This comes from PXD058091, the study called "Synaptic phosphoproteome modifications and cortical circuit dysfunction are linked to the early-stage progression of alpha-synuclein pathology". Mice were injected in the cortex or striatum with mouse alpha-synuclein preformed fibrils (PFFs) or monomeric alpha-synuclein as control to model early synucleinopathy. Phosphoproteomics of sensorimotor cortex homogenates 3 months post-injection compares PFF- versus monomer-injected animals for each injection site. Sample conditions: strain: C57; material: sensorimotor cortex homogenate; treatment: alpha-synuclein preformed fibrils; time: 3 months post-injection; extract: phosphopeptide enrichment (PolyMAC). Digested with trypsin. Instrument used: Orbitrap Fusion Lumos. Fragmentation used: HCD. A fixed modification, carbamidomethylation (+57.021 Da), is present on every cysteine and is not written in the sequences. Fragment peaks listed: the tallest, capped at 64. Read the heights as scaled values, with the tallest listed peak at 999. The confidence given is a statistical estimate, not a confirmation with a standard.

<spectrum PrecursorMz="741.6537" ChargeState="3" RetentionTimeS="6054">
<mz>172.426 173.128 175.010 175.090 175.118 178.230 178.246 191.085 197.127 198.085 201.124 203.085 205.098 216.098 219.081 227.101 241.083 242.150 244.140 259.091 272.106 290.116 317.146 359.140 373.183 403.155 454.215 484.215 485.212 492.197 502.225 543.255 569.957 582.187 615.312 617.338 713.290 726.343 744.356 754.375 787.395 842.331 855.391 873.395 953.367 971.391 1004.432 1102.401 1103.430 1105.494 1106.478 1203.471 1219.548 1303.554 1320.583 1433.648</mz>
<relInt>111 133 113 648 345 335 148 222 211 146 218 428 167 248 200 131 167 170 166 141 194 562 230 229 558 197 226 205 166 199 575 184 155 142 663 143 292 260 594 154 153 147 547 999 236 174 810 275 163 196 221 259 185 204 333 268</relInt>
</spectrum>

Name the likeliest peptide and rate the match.
AMSMASILTNTMEELEES[Phospho]R - firm

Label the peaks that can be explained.
175.118 = y1 | 713.290 = y5 | 842.331 = y6 | 1102.401 = y8 | 1203.471 = y9 | 203.085 = b2 | 290.116 = b3 | 492.197 = b5 | 244.140 = y2-H3PO4 | 373.183 = y3-H3PO4 | 502.225 = y4-H3PO4 | 582.187 = y4-H2O | 615.312 = y5-H3PO4 | 744.356 = y6-H3PO4 | 873.395 = y7-H3PO4 | 953.367 = y7-H2O | 1004.432 = y8-H3PO4 | 1105.494 = y9-H3PO4 | 1219.548 = y10-H3PO4 | 1320.583 = y11-H3PO4 | 1433.648 = y12-H3PO4 | 272.106 = b3-H2O | 403.155 = b4-H2O | 787.395 = b8-H2O | 175.090 = a2 | 173.128 = internal-SI-CO | 191.085 = internal-MS-CO | 201.124 = internal-SI | 216.098 = internal-TN | 219.081 = internal-MS | 241.083 = internal-EE-H2O | 259.091 = internal-EE | 317.146 = internal-TNT